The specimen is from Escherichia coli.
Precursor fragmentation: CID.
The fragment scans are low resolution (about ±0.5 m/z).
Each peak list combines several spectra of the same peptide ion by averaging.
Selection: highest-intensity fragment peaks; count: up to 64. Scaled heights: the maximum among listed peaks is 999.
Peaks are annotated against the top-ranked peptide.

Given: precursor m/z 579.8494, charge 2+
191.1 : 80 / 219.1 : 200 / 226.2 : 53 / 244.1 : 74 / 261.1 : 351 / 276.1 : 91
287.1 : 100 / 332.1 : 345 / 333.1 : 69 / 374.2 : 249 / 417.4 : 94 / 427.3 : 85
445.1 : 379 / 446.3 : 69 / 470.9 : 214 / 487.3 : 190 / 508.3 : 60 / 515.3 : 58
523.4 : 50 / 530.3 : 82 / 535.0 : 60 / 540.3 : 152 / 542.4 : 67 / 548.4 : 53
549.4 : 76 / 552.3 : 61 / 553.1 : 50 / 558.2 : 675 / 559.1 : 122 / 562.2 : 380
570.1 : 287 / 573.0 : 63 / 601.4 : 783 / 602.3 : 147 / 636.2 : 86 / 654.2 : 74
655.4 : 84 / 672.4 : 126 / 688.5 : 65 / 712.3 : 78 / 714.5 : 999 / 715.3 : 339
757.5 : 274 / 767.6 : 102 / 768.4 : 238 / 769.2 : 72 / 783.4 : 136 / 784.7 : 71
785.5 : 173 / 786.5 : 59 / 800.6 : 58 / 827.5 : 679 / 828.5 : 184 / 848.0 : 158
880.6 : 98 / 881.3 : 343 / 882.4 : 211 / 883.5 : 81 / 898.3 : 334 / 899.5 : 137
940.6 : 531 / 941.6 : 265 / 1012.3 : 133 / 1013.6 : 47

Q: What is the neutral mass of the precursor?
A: Computed: 1157.684 Da. Method: (m/z − 1.00728) × 2.

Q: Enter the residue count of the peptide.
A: Residues: 10.

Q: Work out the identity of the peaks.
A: 261.1 (y2), 374.2 (y3), 487.3 (y4), 601.4 (y5), 714.5 (y6), 827.5 (y7), 940.6 (y8), 470.9 (y8²⁺), 219.1 (b2), 332.1 (b3), 445.1 (b4), 558.2 (b5), 672.4 (b6), 785.5 (b7), 898.3 (b8), 244.1 (y2-NH3), 427.3 (b4-H2O), 540.3 (b5-H2O), 654.2 (b6-H2O), 655.4 (b6-NH3), 768.4 (b7-NH3), 880.6 (b8-H2O), 191.1 (a2), 446.3 (b4+i), 559.1 (b5+i), 602.3 (y5+i), 786.5 (b7+i), 828.5 (y7+i), 941.6 (y8+i)

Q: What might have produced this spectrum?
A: SMLLLNLINK
Confidence in the match: very strong, 99%